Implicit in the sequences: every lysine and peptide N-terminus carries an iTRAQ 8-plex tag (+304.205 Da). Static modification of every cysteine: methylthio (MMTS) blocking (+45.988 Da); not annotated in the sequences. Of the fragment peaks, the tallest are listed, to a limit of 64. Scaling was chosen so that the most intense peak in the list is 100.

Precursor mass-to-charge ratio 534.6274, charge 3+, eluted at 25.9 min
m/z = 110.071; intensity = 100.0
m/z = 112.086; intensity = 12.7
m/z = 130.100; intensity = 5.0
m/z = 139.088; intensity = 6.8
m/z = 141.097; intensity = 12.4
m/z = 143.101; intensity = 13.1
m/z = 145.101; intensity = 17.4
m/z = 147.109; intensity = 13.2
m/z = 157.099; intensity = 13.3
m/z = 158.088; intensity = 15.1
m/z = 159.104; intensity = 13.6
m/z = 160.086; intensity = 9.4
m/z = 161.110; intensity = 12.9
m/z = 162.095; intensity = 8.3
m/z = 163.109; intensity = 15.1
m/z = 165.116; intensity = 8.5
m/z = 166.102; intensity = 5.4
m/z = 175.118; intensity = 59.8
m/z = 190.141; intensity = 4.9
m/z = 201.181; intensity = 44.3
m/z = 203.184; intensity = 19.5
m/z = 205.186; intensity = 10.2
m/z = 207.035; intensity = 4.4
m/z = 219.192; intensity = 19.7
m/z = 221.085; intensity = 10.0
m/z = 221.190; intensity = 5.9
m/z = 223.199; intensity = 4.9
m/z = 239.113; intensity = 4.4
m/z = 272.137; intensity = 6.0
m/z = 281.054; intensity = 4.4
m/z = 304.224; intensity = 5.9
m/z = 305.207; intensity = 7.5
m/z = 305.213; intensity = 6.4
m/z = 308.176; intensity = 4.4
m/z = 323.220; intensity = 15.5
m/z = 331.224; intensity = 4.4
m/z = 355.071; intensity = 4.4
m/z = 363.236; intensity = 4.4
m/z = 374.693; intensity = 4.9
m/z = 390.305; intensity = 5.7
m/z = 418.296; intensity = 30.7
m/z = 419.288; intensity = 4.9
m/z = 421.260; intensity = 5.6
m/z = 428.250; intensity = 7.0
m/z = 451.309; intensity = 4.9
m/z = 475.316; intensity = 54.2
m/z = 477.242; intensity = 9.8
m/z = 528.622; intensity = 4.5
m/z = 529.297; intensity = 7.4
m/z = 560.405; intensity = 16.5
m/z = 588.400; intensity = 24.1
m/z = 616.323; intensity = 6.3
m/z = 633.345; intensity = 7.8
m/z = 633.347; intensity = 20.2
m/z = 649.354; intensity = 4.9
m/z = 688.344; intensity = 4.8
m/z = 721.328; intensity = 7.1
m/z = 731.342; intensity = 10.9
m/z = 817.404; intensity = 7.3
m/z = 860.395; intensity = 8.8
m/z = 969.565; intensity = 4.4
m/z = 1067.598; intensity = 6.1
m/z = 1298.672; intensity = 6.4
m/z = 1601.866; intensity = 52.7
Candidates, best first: {"LGIHEDSTNRR": 0.99}
Theoretical neutral mass: 1600.8588 Da
Mass error: +1.0 ppm
Explained intensity: 49%
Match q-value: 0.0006
Taxon: Homo sapiens
Precursor neutral mass: 1600.860 Da
Order not fixed by the main ion series: S7-N9
Annotation: {"110.071": "imm. H", "112.086": "imm. R-NH3", "175.118": "y1", "305.213": "cleaved tag", "308.176": "y5-H2O++", "331.224": "y2", "363.236": "b4++", "374.693": "y6++", "390.305": "a1", "418.296": "b1", "475.316": "b2", "528.622": "precursor-H2O+++", "560.405": "a3", "588.400": "b3", "616.323": "y5-NH3", "633.345": "y5", "731.342": "y6-NH3", "860.395": "y7-NH3", "1601.866": "precursor"}

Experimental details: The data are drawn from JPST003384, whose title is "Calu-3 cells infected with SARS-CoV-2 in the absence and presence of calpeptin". In terms of species, the sample is from Homo sapiens. Conditions of this sample: strain: Calu-3; material: cells. The digestion used trypsin. The experiment used TripleTOF 5600 as its mass spectrometer.